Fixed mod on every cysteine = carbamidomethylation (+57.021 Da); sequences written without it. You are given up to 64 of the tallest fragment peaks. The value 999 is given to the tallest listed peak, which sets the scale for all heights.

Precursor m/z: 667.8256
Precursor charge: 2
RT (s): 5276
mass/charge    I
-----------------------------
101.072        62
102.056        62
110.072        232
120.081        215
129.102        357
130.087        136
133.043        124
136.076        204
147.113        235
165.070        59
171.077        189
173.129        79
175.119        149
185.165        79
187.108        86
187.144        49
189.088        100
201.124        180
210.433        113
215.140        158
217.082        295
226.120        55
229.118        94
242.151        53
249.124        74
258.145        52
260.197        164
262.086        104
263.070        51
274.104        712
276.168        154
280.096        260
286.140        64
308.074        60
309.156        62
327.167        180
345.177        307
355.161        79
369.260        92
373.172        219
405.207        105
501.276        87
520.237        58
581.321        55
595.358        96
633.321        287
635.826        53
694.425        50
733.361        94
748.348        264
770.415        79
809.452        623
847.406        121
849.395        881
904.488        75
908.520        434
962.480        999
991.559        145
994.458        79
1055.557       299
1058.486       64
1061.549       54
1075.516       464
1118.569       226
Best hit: TDGVITDLDETR
Match confidence: 0.99
Also possible: -
Mods: none | Formula: C54H91N15O24 | Calculated monoisotopic mass: 1333.6361 Da | Precursor mass error: +0.4 ppm | Matched intensity: 42% | Bonds covered: 10 of 11 | Source protein: Copine-3 (CPNE3, O75131) | Organism: Homo sapiens | Neutral mass: 1333.637 Da | Order taken from the database: T1-D2
Peak labels: E immonium (102.056) | y1 (175.119) | a2 (189.088) | b2 (217.082) | b3 (274.104) | y2 (276.168) | a4 (345.177) | b4-H2O (355.161) | b4 (373.172) | y3 (405.207) | y4 (520.237) | y5 (633.321) | y6 (748.348) | y7 (849.395) | y8 (962.480) | y9 (1061.549) | y10 (1118.569)

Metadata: In terms of species, the sample is from Homo sapiens. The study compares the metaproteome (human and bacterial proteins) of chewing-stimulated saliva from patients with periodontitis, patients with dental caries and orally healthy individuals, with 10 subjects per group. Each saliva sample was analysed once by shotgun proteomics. Experimental condition: material: stimulated saliva; extract: LysC and trypsin digest; method: nano-LC C18 reversed phase, Q Exactive HF, top12 DDA HCD. Fragmentation was done with HCD.